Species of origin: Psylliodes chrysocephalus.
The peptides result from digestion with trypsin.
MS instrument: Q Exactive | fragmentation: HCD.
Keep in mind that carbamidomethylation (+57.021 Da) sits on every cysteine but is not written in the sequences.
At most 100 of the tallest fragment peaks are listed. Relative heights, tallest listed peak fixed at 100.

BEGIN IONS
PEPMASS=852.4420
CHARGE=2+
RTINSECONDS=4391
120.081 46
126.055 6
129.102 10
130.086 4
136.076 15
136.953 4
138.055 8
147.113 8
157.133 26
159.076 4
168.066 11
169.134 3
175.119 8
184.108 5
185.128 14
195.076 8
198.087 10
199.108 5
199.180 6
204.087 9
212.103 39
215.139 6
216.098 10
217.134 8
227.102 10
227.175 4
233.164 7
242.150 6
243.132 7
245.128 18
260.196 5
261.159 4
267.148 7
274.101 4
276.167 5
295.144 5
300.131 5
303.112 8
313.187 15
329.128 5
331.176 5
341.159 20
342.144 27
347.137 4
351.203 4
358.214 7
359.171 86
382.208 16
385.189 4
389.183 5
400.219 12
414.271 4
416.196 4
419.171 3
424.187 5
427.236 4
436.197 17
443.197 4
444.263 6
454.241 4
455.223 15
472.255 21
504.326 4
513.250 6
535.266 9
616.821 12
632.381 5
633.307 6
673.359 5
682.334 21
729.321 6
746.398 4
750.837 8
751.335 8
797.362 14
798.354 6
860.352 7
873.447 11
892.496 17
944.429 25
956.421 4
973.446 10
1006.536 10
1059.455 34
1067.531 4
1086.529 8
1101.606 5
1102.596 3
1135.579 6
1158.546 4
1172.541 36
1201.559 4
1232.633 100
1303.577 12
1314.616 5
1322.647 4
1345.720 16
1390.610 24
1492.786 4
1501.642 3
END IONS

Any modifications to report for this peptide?
Nope.

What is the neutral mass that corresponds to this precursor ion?
Neutral mass: 1702.869 Da; formula: (m/z − 1.00728) × 2.

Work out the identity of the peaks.
147.113 → y1
260.196 → y2
504.326 → y4
632.381 → y5
892.496 → y7
1006.536 → y8
1135.579 → y9
1232.633 → y10
616.821 → y10(2+)
1345.720 → y11
673.359 → y11(2+)
1492.786 → y12
212.103 → b2
359.171 → b3
472.255 → b4
129.102 → y1-H2O
130.086 → y1-NH3
195.076 → b2-NH3
341.159 → b3-H2O
342.144 → b3-NH3
454.241 → b4-H2O
184.108 → a2
331.176 → a3
444.263 → a4
199.108 → int PE-CO
199.180 → int LL-CO
217.134 → int PF-CO
227.102 → int PE
227.175 → int LL
233.164 → int FL-CO
245.128 → int PF
261.159 → int FL
358.214 → int PFL
389.183 → int PYQ
633.307 → int PYQML
729.321 → int PENPYQ
120.081 → imm. F
136.076 → imm. Y

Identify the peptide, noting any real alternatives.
{"NPFLPENPYQMLLK": 0.99}
Further peaks fit a co-eluting peptide: AIQSMLDFDFVCTR, charge 2, m/z 851.90; its peaks: y1 175.119, b2 185.128, y2 276.167, b3 313.187, b4 400.219, y3 436.197, y4 535.266, y5 682.334, y6 797.362, y7 944.429, y8 1059.455, y9 1172.541, y10 1303.577, y11 1390.610